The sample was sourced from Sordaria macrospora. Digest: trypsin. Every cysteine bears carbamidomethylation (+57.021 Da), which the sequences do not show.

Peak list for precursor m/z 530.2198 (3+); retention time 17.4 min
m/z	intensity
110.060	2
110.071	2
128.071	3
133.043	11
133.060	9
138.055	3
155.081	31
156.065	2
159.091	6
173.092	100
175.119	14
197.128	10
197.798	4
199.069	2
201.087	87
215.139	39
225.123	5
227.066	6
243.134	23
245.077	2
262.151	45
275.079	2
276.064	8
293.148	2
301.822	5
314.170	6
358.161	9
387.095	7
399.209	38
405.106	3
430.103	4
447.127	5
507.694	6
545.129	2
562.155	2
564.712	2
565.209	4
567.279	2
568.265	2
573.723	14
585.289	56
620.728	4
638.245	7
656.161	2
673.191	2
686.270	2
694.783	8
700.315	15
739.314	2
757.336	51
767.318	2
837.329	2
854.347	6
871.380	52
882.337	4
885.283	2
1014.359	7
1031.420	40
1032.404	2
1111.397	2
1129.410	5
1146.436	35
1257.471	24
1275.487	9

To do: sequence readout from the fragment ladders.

Precursor record: m/z 530.2198 | charge 3+ | neutral mass 1587.638 Da.

y series from the C-terminal end, starting value H2O + H+ (19.018):
y1 175.119: +156.101 = R
y2 262.151: +87.032 = S
y3 399.209: +137.058 = H
y4 585.289: +186.080 = W
y5 700.315: +115.026 = D
y6 757.336: +57.021 = G
y7 871.380: +114.044 = N
y8 1031.420: +160.040 = C(+57.02)
y9 1146.436: +115.016 = D
y10 1275.487: +129.051 = E
End of the y ladder to MH+: 313.16 = a gap that this step does not resolve

b ions in order from the N-terminus, measured from a proton (1.007):
b2 201.087: +200.080 = a gap (could be A + E, in either order)
b3 314.170: +113.083 = L/I

These singly charged ions give only part of the sequence: <gap 200.080>LEDCNGDWHSR. I and L are not distinguished.

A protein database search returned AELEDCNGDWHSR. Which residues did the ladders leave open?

200.080: AE, 200.080 by calculation
The peptide's calculated mass is 1587.637 Da.

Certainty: confident, 99%
Fragment annotation: 110.071 is imm H, 133.043 is imm C(cam), 159.091 is imm W, 173.092 is a2, 175.119 is y1, 201.087 is b2, 215.139 is internal EL-CO, 225.123 is internal EL-H2O, 227.066 is internal ED-H2O, 243.134 is internal EL, 245.077 is internal ED, 262.151 is y2, 275.079 is internal CN, 276.064 is internal DC, 293.148 is y4++, 314.170 is b3, 358.161 is internal LED, 387.095 is internal EDC-H2O, 399.209 is y3, 405.106 is internal EDC, 447.127 is internal DCNG, 507.694 is y8-NH3++, 564.712 is y9-H2O++, 565.209 is y9-NH3++, 567.279 is y4-H2O, 568.265 is y4-NH3, 573.723 is y9++, 585.289 is y4, 638.245 is y10++, 686.270 is y11-NH3++, 694.783 is y11++, 700.315 is y5, 757.336 is y6, 854.347 is y7-NH3, 871.380 is y7, 1031.420 is y8, 1129.410 is y9-NH3, 1146.436 is y9, 1257.471 is y10-H2O, 1275.487 is y10